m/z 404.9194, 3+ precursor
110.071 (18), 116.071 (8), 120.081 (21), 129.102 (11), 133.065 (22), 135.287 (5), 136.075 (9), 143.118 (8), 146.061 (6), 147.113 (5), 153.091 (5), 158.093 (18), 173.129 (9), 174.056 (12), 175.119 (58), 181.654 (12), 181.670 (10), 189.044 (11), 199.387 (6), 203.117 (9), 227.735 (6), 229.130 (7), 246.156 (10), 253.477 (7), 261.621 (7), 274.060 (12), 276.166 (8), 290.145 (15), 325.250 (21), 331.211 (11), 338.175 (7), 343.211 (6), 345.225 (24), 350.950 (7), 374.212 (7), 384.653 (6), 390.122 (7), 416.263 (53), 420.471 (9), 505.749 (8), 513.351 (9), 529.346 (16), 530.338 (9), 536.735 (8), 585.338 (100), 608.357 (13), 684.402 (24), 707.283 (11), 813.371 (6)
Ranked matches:
1) RVLTDVLAVAR (confident, 99%)
PTMs: none
Elemental formula: C53H97N17O15
Calculated mass: 1211.7350 Da
Mass error: +1.1 ppm
Matched intensity: 47%
Backbone bonds with an ion: 6 of 10
From protein: 8-amino-7-oxononanoate synthase 1 (bioF1, P9WQ87)
Location: 375-385
Observed mass: 1211.736 Da
Residues whose order the peaks leave open: R1-D5
Peak labels: b2-NH3^2+ = 120.081, y1-NH3 = 158.093, y1 = 175.119, y2-NH3 = 229.130, y2 = 246.156, y3 = 345.225, y4 = 416.263, y5 = 529.346, b5 = 585.338, b6 = 684.402

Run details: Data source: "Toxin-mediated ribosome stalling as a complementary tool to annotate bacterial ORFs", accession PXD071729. Derived from Mycobacterium tuberculosis H37Rv. Protein cleavage by trypsin. Instrument of acquisition: Orbitrap Eclipse.